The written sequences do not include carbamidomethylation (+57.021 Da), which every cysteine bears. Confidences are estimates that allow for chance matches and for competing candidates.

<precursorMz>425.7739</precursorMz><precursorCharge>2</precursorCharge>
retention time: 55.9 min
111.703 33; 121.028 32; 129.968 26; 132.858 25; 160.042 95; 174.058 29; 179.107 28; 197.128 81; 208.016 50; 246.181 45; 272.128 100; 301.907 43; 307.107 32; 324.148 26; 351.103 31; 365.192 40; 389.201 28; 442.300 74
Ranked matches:
* [-17.0265]-QLALPVVK (90%)
Mods: cyclisation to pyroglutamate on the N-terminus; Formula: C41H71N9O10; Calculated monoisotopic mass: 849.5324 Da; Precursor error: +1.0 ppm; Backbone bonds with an ion: 2 of 7; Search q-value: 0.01; Neutral mass: 849.533 Da; Order not shown by the fragments: Q1-L4, P5-V6, V7-K8
Assigned peaks:
197.13,a2
442.30,y4
246.18,y2

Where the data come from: The digestion used trypsin. Acquisition details: instrument Q Exactive, fragmentation HCD.